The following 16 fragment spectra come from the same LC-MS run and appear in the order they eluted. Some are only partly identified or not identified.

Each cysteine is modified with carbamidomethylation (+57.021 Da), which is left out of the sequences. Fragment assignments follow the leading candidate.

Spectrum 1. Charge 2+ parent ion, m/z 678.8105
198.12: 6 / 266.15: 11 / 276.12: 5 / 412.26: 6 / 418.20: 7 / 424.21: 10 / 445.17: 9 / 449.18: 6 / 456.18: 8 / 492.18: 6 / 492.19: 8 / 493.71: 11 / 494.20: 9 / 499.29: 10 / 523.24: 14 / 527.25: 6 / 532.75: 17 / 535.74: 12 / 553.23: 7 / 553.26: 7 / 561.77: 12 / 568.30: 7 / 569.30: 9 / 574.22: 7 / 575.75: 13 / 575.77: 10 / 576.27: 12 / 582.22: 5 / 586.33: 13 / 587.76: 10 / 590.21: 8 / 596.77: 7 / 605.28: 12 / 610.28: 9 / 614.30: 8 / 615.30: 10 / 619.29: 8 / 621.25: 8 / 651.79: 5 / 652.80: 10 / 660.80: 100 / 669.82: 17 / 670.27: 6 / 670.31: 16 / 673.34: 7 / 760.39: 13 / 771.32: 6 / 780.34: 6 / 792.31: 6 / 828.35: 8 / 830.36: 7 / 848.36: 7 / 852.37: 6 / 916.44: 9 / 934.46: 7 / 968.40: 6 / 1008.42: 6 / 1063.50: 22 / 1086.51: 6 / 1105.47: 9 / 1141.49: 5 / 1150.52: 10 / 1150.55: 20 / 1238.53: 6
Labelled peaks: y8 at 771.32, y12 at 1141.49, b4 at 412.26, b5 at 499.29, b6 at 586.33, b8 at 760.39, b9++ at 424.21, b10 at 934.46, b11 at 1063.50, b12 at 1150.52, b12++ at 575.77, b13++ at 619.29, y3-H2O at 276.12, y5-H2O at 492.19, b2-H2O at 198.12, b6-H2O at 568.30, b6-NH3 at 569.30, b10-H2O at 916.44, b11-H2O++ at 523.24, b13-H2O++ at 610.28, precursor-H2O++ at 669.82, precursor-NH3++ at 670.31, b12++ 13C at 576.27
First choice: SKPVSSSSSSESST (confidence 0.99)
Bond coverage: 10 of 13
Order taken from the database: S1-K2, P3-V4

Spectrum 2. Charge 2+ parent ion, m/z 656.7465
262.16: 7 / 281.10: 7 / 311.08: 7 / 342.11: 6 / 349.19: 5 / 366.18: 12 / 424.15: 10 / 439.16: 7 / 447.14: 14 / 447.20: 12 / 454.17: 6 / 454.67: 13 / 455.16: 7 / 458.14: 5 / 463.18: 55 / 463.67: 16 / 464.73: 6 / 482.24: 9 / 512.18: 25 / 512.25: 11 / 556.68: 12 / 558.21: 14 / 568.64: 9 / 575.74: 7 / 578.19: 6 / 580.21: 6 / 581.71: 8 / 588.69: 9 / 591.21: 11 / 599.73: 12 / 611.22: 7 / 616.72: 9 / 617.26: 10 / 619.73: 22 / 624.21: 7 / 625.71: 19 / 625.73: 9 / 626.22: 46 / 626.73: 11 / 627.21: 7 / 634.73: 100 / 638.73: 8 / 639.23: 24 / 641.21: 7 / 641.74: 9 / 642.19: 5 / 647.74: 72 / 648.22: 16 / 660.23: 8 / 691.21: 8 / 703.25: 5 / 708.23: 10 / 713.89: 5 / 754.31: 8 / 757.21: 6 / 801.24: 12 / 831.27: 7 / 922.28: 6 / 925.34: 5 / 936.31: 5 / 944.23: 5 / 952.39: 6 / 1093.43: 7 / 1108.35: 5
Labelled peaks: y2 at 262.16, y3 at 349.19, y4 at 512.25, y7 at 925.34, y7++ at 463.18, y10++ at 599.73, b7 at 801.24, y7-H2O++ at 454.17, y7-NH3++ at 454.67, y8-NH3++ at 512.18, y10-NH3++ at 591.21, precursor-H2O++ at 647.74, precursor-NH3++ at 648.22
First choice: NTGDPYDYSSR and a potassium ion in place of a proton (+37.956 Da), position not fixed by the fragments (confidence 0.90)

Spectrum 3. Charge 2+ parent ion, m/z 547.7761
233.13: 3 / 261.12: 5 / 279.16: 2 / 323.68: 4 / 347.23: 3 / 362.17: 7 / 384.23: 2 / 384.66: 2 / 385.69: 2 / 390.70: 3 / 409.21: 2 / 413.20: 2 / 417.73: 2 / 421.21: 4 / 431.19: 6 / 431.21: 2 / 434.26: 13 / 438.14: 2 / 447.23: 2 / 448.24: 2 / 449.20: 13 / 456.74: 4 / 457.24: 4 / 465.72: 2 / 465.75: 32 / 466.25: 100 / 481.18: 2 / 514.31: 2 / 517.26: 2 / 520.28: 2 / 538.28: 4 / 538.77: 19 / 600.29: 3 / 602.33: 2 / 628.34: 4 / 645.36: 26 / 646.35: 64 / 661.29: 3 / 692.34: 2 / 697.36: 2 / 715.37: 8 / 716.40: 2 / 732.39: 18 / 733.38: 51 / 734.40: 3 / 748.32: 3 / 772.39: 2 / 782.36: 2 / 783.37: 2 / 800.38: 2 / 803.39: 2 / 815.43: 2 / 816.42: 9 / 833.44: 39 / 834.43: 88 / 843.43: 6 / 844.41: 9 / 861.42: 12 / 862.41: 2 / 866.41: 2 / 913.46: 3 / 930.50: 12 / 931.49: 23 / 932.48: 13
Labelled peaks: y3 at 347.23, y4 at 434.26, y6 at 646.35, y6++ at 323.68, y7 at 733.38, y8 at 834.43, y9 at 931.49, y9++ at 466.25, b2 at 261.12, b3 at 362.17, b4 at 449.20, b6 at 661.29, b7 at 748.32, y6-H2O at 628.34, y7-H2O at 715.37, y8-H2O at 816.42, y9-H2O at 913.46, y9-H2O++ at 457.24, b4-H2O at 431.19, a2 at 233.13, a4 at 421.21, precursor-H2O++ at 538.77
First choice: YPTSPN(+0.98)SLSK (confidence 0.98)
Bond coverage: 6 of 9
Order taken from the database: P5-N6, L8-K10

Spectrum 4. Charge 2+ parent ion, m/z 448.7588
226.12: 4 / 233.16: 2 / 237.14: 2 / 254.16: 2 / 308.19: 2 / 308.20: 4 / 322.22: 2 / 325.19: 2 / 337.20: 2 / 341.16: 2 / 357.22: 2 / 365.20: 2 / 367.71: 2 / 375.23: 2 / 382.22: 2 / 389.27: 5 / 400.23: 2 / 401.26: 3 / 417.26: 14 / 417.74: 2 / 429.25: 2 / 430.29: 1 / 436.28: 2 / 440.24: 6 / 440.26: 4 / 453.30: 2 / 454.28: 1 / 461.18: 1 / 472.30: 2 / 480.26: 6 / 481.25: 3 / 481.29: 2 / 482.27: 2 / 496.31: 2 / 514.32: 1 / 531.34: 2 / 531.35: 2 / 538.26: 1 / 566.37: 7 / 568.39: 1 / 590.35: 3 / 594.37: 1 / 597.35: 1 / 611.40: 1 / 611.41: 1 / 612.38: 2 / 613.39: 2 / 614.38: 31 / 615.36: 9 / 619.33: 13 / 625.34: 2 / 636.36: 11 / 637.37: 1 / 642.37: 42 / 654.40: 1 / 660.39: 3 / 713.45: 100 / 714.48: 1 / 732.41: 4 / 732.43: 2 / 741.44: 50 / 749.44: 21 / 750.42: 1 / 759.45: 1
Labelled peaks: y4 at 480.26, y5 at 636.36, y6 at 749.44, b3 at 417.26, b4 at 514.32, b5 at 642.37, b6 at 741.44, y2-H2O at 237.14, y3-H2O at 365.20, y5-NH3 at 619.33, y6-NH3 at 732.41, b3-NH3 at 400.23, b4-H2O at 496.31, b5-NH3 at 625.34, a2 at 233.16, a3 at 389.27, a5 at 614.38, a6 at 713.45, precursor-NH3++ at 440.24, internal PQ at 226.12, internal RP at 254.16, internal RPQV at 481.29
First choice: FLRPQVH (confidence 0.99)
Bond coverage: 6 of 6
Order taken from the database: none

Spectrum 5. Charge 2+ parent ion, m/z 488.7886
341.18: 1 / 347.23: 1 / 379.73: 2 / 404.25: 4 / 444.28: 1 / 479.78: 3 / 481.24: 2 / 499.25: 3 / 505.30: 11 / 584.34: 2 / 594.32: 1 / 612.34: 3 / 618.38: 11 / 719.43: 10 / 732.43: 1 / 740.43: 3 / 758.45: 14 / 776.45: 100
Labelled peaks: y3 at 347.23, y4 at 404.25, y5 at 505.30, y6 at 618.38, y7 at 719.43, y8 at 776.45, y8-H2O at 758.45, y8-H2O++ at 379.73, b7-H2O at 612.34, precursor-H2O++ at 479.78
First choice: SIGTITGSLK (confidence 0.99)
Bond coverage: 6 of 9
Order taken from the database: S1-I2, S8-K10

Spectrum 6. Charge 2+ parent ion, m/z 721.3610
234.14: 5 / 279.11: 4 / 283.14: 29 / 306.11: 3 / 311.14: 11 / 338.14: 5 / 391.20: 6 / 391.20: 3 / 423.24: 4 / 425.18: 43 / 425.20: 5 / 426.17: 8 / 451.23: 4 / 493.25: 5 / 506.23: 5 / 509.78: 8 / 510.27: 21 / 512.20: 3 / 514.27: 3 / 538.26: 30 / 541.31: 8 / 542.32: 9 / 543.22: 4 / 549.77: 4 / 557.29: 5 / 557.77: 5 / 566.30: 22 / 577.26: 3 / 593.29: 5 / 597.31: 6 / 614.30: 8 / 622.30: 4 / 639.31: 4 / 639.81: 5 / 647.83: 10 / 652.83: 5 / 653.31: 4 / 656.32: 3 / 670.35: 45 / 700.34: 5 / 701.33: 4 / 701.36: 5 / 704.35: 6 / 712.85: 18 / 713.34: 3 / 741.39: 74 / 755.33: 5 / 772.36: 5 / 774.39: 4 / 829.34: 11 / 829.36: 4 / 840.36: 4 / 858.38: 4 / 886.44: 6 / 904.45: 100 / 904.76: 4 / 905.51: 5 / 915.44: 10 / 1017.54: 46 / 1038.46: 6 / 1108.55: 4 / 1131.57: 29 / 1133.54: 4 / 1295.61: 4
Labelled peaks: y2 at 234.14, y5 at 541.31, y6 at 670.35, y7 at 741.39, y8 at 904.45, y9 at 1017.54, y10 at 1131.57, y10++ at 566.30, y11++ at 647.83, b2 at 311.14, b3 at 425.18, b4 at 538.26, b5 at 701.33, b6 at 772.36, b8 at 1038.46, b11 at 1295.61, y8-H2O at 886.44, y10-H2O++ at 557.29, y10-NH3++ at 557.77, b6-NH3 at 755.33, b9-H2O at 1133.54, b11-H2O++ at 639.31, a2 at 283.14, a4 at 510.27, precursor-NH3++ at 712.85, internal YNL at 391.20, internal AEHI at 451.23, b11-H2O++ 13C at 639.81
First choice: FYNLYAEHIGSK (confidence 0.99)
Bond coverage: 10 of 11
Order taken from the database: I9-G10

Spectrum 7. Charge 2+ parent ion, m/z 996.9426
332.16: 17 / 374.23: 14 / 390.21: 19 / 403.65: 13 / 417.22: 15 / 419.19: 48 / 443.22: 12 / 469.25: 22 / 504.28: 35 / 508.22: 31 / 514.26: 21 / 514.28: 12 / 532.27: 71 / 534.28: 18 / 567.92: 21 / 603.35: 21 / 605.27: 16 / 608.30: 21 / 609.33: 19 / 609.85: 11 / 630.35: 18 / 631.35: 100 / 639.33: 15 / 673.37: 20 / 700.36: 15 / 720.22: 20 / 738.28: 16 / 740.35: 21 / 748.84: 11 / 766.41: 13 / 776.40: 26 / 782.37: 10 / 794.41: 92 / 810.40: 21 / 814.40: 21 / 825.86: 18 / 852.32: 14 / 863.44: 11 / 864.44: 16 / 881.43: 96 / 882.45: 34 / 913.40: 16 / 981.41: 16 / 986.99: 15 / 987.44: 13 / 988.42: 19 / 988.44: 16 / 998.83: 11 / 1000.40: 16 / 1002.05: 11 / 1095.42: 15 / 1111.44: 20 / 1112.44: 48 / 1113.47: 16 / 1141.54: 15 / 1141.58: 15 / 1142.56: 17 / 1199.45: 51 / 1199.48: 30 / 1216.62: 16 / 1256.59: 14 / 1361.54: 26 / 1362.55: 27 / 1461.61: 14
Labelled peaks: y4 at 508.22, y6 at 738.28, y7 at 852.32, y9 at 1112.44, y10 at 1199.45, y11 at 1362.55, y12 at 1461.61, b3 at 332.16, b4 at 419.19, b5 at 532.27, b6 at 631.35, b7 at 794.41, b8 at 881.43, b10 at 1141.54, y9-NH3 at 1095.42, b5-H2O at 514.26, b7-H2O at 776.40, b8-H2O at 863.44, a5 at 504.28, a6 at 603.35, a7 at 766.41, precursor-NH3++ at 988.42
First choice: APYSIVYSPYNN(+0.98)DNSCK (confidence 0.70) or APYSIVYSPYN(+0.98)NDNSCK (confidence 0.20) or APYSIVYSPYNNDN(+0.98)SCK (confidence 0.05)

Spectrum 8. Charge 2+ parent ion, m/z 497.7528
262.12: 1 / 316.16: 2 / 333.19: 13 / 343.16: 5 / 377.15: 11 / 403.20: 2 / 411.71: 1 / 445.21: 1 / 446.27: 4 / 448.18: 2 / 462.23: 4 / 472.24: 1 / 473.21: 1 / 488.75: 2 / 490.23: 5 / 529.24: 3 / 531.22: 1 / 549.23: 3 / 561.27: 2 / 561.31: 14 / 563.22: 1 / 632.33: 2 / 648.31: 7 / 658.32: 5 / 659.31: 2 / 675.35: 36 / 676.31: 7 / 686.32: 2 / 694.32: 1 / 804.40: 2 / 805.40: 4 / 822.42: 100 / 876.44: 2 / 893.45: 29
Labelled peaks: y2 at 333.19, y3 at 446.27, y4 at 561.31, y5 at 675.35, y6 at 822.42, y6++ at 411.71, y7 at 893.45, b5 at 549.23, y2-NH3 at 316.16, y5-NH3 at 658.32, y6-H2O at 804.40, y6-NH3 at 805.40, y6-NH3++ at 403.20, y7-NH3 at 876.44, b5-H2O at 531.22, precursor-H2O++ at 488.75, internal FN at 262.12, internal NDL at 343.16, internal FND at 377.15, internal AFND at 448.18, internal FNDL at 490.23, internal NDLW at 529.24
First choice: TAFNDLWK (confidence 0.99)
Bond coverage: 6 of 7
Order taken from the database: W7-K8

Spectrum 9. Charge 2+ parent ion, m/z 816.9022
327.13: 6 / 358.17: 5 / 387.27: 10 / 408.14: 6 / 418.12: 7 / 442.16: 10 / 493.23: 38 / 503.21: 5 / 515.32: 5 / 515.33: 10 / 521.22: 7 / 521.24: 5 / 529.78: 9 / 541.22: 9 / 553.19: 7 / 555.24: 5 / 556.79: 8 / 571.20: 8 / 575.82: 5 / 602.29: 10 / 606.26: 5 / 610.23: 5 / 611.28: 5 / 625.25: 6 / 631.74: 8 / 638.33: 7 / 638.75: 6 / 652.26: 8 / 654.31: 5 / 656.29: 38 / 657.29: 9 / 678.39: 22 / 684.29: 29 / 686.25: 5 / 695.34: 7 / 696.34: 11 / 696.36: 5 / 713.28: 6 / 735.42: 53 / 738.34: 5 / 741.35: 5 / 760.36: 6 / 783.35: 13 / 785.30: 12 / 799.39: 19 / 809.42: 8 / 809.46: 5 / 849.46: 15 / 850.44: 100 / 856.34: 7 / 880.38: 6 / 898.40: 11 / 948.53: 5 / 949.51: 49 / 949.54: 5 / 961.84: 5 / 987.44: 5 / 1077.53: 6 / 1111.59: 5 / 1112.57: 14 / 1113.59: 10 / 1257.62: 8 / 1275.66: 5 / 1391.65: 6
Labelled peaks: y3 at 387.27, y4 at 515.33, y5 at 678.39, y6 at 735.42, y7 at 850.44, y8 at 949.51, y9 at 1112.57, y9++ at 556.79, y10++ at 638.33, y12++ at 760.36, b4 at 521.22, b5 at 684.29, b6 at 783.35, b7 at 898.40, b4-H2O at 503.21, b7-H2O at 880.38, a4 at 493.23, a5 at 656.29, internal EDY at 408.14, internal DYY at 442.16
First choice: LEDYYVN(+0.98)GYQIVR (confidence 0.99)
Bond coverage: 9 of 12
Order taken from the database: E2-D3, I11-R13

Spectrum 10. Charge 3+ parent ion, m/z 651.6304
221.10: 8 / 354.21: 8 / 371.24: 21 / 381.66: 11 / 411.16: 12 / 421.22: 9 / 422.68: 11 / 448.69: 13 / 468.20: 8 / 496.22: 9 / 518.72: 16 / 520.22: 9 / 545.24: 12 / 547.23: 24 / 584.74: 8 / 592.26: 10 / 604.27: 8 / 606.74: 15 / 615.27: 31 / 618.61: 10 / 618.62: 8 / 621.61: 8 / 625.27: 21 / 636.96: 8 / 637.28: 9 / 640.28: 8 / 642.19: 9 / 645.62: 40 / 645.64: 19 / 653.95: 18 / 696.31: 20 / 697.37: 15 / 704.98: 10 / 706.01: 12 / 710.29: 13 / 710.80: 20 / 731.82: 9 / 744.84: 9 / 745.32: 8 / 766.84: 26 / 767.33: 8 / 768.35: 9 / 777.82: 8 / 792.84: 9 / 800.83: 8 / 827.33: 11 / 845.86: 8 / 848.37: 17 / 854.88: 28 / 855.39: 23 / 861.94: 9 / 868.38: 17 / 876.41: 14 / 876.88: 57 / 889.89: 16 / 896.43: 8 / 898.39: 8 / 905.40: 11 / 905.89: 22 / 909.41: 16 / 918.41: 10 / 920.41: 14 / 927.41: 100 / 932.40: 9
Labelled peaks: y3 at 371.24, y5 at 697.37, y12++ at 766.84, y13++ at 848.37, y14++ at 876.88, y15++ at 927.41, y15+++ at 618.61, b4 at 421.22, y3-NH3 at 354.21, y9-NH3++ at 584.74, y14-NH3++ at 868.38, y15-H2O++ at 918.41, precursor-H2O+++ at 645.62
First choice: VTGYAYLTEGYYYPVR + a calcium ion in place of two protons (+37.947 Da) (site open) (confidence 0.40)

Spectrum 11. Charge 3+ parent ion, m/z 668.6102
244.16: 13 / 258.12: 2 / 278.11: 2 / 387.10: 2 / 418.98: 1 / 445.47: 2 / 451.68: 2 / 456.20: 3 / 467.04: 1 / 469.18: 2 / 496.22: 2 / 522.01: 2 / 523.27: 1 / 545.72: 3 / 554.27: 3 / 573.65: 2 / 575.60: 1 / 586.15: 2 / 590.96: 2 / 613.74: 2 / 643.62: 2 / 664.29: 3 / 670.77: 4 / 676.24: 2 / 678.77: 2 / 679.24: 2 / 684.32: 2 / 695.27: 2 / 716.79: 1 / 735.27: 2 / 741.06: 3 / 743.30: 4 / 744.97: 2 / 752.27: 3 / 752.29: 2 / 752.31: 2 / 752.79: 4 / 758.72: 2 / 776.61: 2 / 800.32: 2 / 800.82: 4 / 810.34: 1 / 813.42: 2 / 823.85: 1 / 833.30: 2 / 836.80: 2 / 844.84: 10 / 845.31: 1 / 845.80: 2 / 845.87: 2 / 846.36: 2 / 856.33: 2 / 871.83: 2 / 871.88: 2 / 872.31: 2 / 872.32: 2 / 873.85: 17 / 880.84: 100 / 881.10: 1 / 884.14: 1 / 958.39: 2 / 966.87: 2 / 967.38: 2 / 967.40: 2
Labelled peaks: y2 at 244.16, y10++ at 678.77, y11++ at 743.30, y12++ at 800.32, y13++ at 873.85, y14++ at 966.87, b2 at 258.12, y4-NH3 at 456.20, y14-NH3++ at 958.39, y12++ 13C at 800.82
First choice: AWFNEIEYYNYNDPK plus a calcium ion in place of two protons (+37.947 Da), site not determined (confidence 0.40)

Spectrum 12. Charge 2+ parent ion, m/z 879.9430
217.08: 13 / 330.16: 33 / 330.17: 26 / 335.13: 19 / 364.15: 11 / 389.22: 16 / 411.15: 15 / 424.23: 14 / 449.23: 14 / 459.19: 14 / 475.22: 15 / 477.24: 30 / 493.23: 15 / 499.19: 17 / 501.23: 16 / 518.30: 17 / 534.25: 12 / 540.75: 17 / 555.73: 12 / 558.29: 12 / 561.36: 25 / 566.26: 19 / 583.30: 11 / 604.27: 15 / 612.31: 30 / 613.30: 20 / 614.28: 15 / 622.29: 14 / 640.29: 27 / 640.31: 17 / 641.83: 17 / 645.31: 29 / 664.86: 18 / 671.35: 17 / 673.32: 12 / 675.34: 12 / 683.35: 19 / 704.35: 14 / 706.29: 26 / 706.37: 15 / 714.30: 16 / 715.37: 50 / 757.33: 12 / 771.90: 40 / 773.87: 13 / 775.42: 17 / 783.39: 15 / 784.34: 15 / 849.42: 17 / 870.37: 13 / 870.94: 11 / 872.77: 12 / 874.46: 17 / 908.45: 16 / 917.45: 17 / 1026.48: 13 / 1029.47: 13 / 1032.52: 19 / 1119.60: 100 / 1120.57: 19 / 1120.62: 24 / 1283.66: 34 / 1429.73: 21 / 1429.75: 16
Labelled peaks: y5 at 561.36, y11 at 1119.60, y12++ at 641.83, y13 at 1429.73, y13++ at 715.37, y14++ at 771.90, b2 at 217.08, b3 at 330.16, b4 at 477.24, b5 at 640.29, y13-H2O++ at 706.37, b5-H2O at 622.29, precursor-H2O++ at 870.94, internal IFY at 424.23
First choice: SEIFYGDDGLTLTLSK (confidence 0.30)

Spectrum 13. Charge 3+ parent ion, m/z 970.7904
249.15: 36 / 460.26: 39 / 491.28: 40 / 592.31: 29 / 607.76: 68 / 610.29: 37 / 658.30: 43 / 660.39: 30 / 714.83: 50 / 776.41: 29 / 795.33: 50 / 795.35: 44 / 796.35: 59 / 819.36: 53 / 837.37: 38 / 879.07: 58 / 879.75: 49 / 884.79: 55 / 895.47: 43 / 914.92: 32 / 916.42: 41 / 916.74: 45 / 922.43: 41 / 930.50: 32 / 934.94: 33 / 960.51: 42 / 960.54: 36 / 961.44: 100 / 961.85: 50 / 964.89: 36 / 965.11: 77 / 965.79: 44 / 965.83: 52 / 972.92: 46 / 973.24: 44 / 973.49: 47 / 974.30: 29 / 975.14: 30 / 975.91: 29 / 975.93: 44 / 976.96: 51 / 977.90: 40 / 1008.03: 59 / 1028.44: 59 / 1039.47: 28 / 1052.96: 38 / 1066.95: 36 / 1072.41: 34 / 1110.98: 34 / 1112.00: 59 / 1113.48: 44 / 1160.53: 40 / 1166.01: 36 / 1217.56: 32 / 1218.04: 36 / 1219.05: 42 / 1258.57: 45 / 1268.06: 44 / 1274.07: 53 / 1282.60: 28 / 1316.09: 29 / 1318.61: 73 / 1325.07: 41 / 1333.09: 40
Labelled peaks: y6 at 660.39, y9 at 960.54, y20++ at 1110.98, y21++ at 1160.53, y22++ at 1217.56, b9 at 1028.44, y23-NH3++ at 1258.57, precursor-NH3+++ at 965.11
First choice: IYTVNVGNEWVNSGTYDAQTVVDTVK with a calcium ion in place of two protons (+37.947 Da) (unlocalised) (confidence 0.40)

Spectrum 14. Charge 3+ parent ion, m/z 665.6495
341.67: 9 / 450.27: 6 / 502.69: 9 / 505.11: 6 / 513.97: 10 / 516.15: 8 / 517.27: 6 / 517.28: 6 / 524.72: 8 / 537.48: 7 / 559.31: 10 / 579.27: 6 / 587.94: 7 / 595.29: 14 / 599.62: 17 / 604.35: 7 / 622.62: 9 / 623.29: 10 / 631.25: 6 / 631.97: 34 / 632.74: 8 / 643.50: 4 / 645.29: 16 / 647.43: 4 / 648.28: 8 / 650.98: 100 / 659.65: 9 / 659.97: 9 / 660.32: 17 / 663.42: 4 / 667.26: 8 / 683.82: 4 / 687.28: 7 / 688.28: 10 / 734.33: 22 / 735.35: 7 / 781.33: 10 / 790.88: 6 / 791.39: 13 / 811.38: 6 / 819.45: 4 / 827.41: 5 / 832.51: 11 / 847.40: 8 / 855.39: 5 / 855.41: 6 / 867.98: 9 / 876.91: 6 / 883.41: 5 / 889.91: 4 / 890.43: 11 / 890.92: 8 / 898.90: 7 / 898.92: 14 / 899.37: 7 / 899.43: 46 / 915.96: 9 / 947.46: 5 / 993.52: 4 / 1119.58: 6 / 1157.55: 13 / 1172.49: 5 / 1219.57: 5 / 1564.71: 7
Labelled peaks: y8 at 832.51, y11 at 1157.55, y11++ at 579.27, y13++ at 734.33, y14++ at 790.88, y15++ at 855.41, y16++ at 898.92, y16+++ at 599.62, y17++ at 947.46, y17+++ at 631.97, y16-H2O++ at 889.91, precursor-H2O+++ at 659.65, precursor-NH3+++ at 659.97
First choice: TPSEIFYGDDGLTLTLSK and a calcium ion in place of two protons (+37.947 Da), position not fixed by the fragments (confidence 0.40)

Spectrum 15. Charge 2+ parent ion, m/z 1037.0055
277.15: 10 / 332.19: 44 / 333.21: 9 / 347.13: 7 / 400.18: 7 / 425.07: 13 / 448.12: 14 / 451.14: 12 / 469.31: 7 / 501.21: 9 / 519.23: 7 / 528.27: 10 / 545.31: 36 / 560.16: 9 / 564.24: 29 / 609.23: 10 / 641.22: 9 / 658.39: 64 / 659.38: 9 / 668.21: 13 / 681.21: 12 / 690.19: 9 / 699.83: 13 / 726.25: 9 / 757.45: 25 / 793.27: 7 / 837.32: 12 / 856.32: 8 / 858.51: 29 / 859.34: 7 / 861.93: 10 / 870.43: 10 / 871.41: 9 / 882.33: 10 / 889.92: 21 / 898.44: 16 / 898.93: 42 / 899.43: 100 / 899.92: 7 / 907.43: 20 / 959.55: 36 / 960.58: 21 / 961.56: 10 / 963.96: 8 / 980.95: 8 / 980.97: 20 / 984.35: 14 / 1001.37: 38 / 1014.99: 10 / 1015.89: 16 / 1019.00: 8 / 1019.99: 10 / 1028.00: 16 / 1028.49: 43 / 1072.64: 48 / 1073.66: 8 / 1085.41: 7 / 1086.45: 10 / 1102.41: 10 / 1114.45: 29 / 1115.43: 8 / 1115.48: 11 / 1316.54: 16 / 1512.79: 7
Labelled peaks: y3 at 332.19, y5 at 545.31, y6 at 658.39, y7 at 757.45, y8 at 858.51, y9 at 959.55, y10 at 1072.64, y15++ at 870.43, y16++ at 898.93, b2 at 277.15, b5 at 564.24, b8 at 1001.37, b9 at 1114.45, b11 at 1316.54, y5-NH3 at 528.27, y16-H2O++ at 889.92, b8-NH3 at 984.35, precursor-H2O++ at 1028.00, precursor-NH3++ at 1028.49
First choice: IYGN(+0.98)DCNYLTTVLNVANK (confidence 0.95)
Bond coverage: 10 of 17
Order taken from the database: I1-Y2, N4-D5, C6-Y8, N14-V15, A16-K18

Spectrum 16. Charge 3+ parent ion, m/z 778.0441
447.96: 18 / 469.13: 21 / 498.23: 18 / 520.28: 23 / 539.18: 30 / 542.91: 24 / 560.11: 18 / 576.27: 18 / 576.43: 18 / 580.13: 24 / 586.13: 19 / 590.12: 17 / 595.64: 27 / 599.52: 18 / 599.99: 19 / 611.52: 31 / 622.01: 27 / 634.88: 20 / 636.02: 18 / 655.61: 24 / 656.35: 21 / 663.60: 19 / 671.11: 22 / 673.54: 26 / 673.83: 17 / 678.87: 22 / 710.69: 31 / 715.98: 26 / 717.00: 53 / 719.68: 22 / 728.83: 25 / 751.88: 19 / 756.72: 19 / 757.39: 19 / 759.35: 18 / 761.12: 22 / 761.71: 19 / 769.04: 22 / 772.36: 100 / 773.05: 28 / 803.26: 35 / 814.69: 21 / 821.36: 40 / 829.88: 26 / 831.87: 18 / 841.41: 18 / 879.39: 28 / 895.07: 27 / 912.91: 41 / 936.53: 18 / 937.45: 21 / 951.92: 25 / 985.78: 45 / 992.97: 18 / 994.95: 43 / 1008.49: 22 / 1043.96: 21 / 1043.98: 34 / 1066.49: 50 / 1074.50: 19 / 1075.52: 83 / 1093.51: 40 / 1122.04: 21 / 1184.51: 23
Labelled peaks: none
First choice: unassigned

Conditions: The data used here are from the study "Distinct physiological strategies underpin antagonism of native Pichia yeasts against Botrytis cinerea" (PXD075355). Organisms in this study: Pichia kudriavzevii and Pichia kluyveri. The study examines the physiological strategies by which native Pichia yeasts antagonise the grey mould fungus Botrytis cinerea. Proteomes of Pichia kluyveri and Pichia kudriavzevii grown in mono-culture were profiled by label-free proteomics; only one run per species is deposited here. Sample conditions: material: cells from culture; treatment: mono-culture. Proteins were digested with trypsin. The experiment used timsTOF Pro as its mass spectrometer.